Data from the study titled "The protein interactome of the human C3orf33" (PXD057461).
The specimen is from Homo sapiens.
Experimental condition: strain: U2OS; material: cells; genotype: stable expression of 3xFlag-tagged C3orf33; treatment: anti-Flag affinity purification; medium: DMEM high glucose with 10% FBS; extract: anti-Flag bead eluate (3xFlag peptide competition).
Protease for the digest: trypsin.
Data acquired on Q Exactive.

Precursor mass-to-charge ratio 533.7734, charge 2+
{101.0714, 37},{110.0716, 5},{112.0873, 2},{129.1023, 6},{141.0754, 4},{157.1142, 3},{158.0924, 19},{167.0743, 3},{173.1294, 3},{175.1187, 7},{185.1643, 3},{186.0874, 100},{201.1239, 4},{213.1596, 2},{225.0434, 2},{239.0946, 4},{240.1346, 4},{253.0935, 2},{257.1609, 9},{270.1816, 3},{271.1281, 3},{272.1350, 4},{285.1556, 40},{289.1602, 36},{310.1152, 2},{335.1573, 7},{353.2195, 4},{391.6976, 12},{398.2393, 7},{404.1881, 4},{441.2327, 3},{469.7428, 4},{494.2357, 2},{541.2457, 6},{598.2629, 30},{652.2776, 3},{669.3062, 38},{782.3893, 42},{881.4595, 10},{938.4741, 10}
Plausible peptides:
- [Carbamidomethyl]-AGVLAGHDNR (highly likely, 90%)
Molecular formula: C43H71N17O15
Mass error: +0.6 ppm
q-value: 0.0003
Neutral mass: 1065.532 Da
Fragment ions: 186.0874 [b2], 782.3893 [y7], 285.1556 [b3], 669.3062 [y6], 101.0714 [a1], 289.1602 [y2], 598.2629 [y5], 158.0924 [a2], 391.6976 [y7++], 938.4741 [y9], 881.4595 [y8], 257.1609 [a3], 175.1187 [y1], 335.1573 [y6++], 398.2393 [b4], 541.2457 [y4], 110.0716 [imm(H)], 469.7428 [y9++], 272.1350 [y2-NH3], 404.1881 [y3], 441.2327 [y8++], 270.1816 [int GVL], 652.2776 [y6-NH3], 185.1643 [int VL-CO], 310.1152 [int GHD], 112.0873 [imm(R-NH3)], 253.0935 [int HD], 213.1596 [int VL]